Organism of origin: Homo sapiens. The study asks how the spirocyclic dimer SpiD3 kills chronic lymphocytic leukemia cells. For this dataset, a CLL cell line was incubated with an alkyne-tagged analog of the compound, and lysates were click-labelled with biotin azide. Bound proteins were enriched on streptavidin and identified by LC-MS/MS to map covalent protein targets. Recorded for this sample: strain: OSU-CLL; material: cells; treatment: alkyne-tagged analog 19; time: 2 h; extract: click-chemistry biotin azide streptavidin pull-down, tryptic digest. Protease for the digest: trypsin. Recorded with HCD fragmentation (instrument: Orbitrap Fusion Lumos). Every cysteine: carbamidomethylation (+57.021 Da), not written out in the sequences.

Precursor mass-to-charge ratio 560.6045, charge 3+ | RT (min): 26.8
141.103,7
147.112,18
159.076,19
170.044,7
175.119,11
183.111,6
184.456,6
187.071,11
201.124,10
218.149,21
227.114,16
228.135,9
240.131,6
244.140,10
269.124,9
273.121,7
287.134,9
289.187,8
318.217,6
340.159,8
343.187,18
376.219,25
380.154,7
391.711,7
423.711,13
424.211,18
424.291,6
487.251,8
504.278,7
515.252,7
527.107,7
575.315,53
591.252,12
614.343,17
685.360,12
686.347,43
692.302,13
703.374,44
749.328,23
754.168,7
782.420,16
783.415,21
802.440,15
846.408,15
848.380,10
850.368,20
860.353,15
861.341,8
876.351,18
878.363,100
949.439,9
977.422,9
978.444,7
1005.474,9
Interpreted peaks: y(1)+ +K (147.112); y(2)+ +A (218.149); y(3)+ +A (289.187); y(4)+ +S (376.219); y(5)+ +Q (504.278); y(6)+ +A (575.315); y(7)+ +Q (703.374); y(8)+ +V (802.440); b(2)+ +SR (244.140); b(4)+ +W[Dioxidation]E (591.252); b(5)+ +T (692.302); b(6)+ +G (749.328); b(7)+ +E (878.363); y(2)-NH3+ (201.124); y(5)-NH3+ (487.251); y(7)-H2O+ (685.360); y(7)-NH3+ (686.347); y(7)-H2O++ (343.187); b(2)-NH3+ (227.114); b(7)-H2O+ (860.353); b(7)-NH3+ (861.341); a(7)+ (850.368); internal-TG (159.076); internal-GE (187.071); internal-VQ (228.135); internal-AQS-H2O (269.124); internal-AQS (287.134)
Possible identities: {"SRW[Dioxidation]ETGEVQAQSAAK": 0.90}
Formula: C69H110N22O27; Monoisotopic mass: 1678.7911 Da; Cleavages seen: 12 of 14; Organism: Homo sapiens; Precursor neutral mass: 1678.792 Da; Order not shown by the fragments: S1-R2, W3-E4